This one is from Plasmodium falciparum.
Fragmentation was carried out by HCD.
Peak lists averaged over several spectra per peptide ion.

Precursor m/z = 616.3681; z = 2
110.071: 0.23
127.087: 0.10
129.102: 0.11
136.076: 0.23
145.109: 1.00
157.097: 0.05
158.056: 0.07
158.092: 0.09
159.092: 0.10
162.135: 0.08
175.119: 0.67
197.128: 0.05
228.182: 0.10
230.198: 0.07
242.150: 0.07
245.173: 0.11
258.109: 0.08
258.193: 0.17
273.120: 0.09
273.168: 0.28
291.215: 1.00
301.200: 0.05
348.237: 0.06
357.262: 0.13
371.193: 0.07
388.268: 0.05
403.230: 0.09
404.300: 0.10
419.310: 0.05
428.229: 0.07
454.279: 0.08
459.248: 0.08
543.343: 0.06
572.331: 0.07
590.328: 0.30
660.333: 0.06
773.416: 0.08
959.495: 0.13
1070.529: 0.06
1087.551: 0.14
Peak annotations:
145.11,intact tag
159.09,imm W
230.20,a(1)
258.19,b(1)
291.22,y(1)
357.26,b(2)
543.34,b(3)
590.33,y(4)
Putative peptide: (+144.10)-LVWVPSDK(+144.10)
Confidence: firm, 99%
Modified residues: an iTRAQ 4-plex tag on the N-terminus and an iTRAQ 4-plex tag on K8; Molecular formula: C53[13C]6H94N12[15N]2O14; Calculated monoisotopic mass: 1230.7216 Da; Share of listed intensity explained: 44%; Order taken from the database: P5-D7